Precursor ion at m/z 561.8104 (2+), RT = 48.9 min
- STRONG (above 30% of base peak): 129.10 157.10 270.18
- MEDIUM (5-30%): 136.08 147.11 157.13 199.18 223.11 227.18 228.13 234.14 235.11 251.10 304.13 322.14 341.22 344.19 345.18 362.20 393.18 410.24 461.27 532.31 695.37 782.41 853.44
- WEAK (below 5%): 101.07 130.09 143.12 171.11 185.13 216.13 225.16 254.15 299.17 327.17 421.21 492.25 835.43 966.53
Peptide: (carb)-LLASYAVQSK 0.99
Mods: carbamylation on the N-terminus
Theoretical neutral mass: 1121.6081 Da
From protein: Moesin (MSN, P26038)
Position in protein: 124-133
Observed mass: 1121.606 Da
Order not shown by the fragments: none
Peaks accounted for: [(147.11, "y1"), (234.14, "y2"), (362.20, "y3"), (461.27, "y4"), (532.31, "y5"), (695.37, "y6"), (782.41, "y7"), (853.44, "y8"), (966.53, "y9"), (157.10, "b1"), (270.18, "b2"), (341.22, "b3"), (130.09, "y1-NH3"), (216.13, "y2-H2O"), (344.19, "y3-H2O"), (345.18, "y3-NH3"), (835.43, "y8-H2O"), (410.24, "b4-H2O"), (129.10, "a1"), (143.12, "internal AV-CO"), (157.13, "internal LA-CO"), (171.11, "internal AV"), (185.13, "internal LA"), (223.11, "internal SY-CO"), (228.13, "internal VQ"), (235.11, "internal YA"), (251.10, "internal SY"), (299.17, "internal AVQ"), (304.13, "internal ASY-H2O"), (322.14, "internal ASY"), (393.18, "internal ASYA"), (421.21, "internal SYAV"), (101.07, "imm. Q"), (136.08, "imm. Y")]

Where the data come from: Taxonomy: Homo sapiens. Conditions of this sample: clinical group: histologically normal; time: adult; material: monocytes; extract: basic reversed-phase peptide fractionation; method: basic reversed-phase fractionation, LTQ Orbitrap Velos; fraction: 18. The fragments were produced by HCD.